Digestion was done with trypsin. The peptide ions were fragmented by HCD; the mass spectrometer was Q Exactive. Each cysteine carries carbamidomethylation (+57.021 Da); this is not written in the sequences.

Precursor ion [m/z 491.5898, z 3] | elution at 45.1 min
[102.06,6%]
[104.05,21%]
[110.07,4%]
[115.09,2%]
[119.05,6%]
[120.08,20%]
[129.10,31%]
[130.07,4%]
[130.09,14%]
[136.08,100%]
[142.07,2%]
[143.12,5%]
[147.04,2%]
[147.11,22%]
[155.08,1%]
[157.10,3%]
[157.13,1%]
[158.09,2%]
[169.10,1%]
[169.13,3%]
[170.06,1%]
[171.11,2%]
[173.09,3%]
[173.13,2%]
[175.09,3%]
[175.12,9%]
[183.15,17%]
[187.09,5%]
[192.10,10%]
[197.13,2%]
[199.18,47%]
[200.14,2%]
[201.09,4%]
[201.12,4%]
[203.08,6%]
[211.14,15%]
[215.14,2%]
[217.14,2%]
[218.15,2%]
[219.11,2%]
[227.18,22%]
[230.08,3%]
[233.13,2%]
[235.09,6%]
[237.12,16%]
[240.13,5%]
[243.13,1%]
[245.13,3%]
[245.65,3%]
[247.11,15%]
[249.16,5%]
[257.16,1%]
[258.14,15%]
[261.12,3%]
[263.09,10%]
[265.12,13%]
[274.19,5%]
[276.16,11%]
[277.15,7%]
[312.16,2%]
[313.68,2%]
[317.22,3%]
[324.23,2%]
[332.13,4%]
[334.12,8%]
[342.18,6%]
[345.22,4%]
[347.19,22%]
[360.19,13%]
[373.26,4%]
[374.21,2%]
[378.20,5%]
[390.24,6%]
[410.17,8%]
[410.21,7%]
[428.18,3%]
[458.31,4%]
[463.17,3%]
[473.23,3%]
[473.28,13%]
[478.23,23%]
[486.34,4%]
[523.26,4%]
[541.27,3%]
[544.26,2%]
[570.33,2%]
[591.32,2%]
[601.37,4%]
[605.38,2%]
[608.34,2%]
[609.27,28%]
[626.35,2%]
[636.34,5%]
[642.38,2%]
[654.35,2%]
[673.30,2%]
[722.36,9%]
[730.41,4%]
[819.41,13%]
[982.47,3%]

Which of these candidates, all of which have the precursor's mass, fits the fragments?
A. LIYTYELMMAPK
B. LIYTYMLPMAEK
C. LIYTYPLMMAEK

LIYTYPLMMAEK (C).

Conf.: near certain
Fragment assignments: 147.11 -> y1; 276.16 -> y2; 347.19 -> y3; 478.23 -> y4; 609.27 -> y5; 722.36 -> y6; 819.41 -> y7; 410.21 -> y7++; 982.47 -> y8; 227.18 -> b2; 390.24 -> b3; 654.35 -> b5; 129.10 -> y1-H2O; 130.09 -> y1-NH3; 258.14 -> y2-H2O; 473.28 -> b4-H2O; 636.34 -> b5-H2O; 199.18 -> a2; 626.35 -> a5; 173.09 -> int AE-CO; 175.09 -> int MA-CO; 183.15 -> int PL-CO; 201.09 -> int AE; 203.08 -> int MA; 211.14 -> int PL; 217.14 -> int LM-CO; 233.13 -> int YP-CO; 235.09 -> int MM-CO; 237.12 -> int YT-CO; 245.13 -> int LM; 247.11 -> int YT-H2O; 249.16 -> int IY-CO; 261.12 -> int YP; 263.09 -> int MM; 265.12 -> int YT; 277.15 -> int IY; 332.13 -> int MAE; 334.12 -> int MMA; 342.18 -> int PLM; 360.19 -> int IYT-H2O; 374.21 -> int YPL; 378.20 -> int IYT; 410.17 -> int YTY-H2O; 428.18 -> int YTY; 463.17 -> int MMAE; 473.23 -> int PLMM; 541.27 -> int IYTY; 544.26 -> int PLMMA; 673.30 -> int PLMMAE; 102.06 -> imm. E; 104.05 -> imm. M; 136.08 -> imm. Y
Another precursor seems to contribute: AKLESLVEDLVVR/3 at m/z 490.96, with 175.12 -> y1; 200.14 -> b2; 274.19 -> y2; 373.26 -> y3; 486.34 -> y4; 601.37 -> y5; 642.38 -> b6; 730.41 -> y6